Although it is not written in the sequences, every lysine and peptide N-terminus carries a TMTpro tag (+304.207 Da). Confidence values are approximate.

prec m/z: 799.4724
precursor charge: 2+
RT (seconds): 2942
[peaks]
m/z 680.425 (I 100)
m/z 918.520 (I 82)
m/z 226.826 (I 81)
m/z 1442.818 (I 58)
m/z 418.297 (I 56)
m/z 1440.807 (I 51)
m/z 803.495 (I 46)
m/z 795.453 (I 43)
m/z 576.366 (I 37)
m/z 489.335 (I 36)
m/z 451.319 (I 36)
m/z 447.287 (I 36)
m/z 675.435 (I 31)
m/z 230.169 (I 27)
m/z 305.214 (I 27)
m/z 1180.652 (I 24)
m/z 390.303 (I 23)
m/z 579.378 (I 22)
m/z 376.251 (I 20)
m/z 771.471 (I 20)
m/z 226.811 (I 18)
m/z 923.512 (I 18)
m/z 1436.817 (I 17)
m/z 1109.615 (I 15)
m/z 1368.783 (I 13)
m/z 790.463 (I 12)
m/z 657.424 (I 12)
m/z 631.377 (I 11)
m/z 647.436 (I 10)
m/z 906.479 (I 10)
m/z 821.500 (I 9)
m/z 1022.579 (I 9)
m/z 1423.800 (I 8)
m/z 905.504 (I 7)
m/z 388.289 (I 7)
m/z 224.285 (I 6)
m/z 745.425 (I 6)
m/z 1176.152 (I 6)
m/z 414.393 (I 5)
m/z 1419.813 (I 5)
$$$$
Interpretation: IASVQN(+0.98)TQK (99%)
PTMs: deamidation on N6; Molecular formula: C57[13C]14H122N14[15N]4O22; Mass error: -1.9 ppm; Intensity explained: 62%; Backbone bonds with an ion: 8 of 8; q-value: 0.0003; Order taken from the database: none
Identified fragments:
451.32	y1
579.38	y2
680.43	y3
795.45	y4
923.51	y5
1022.58	y6
1109.62	y7
1180.65	y8
418.30	b1
489.34	b2
576.37	b3
675.44	b4
803.50	b5
918.52	b6
905.50	y5-18
906.48	y5-17
657.42	b4-18
390.30	a1
647.44	a4
790.46	parent-18^2
305.21	tag ion

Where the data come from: Peptides were generated by digestion with trypsin. Data were collected on Orbitrap Fusion Lumos.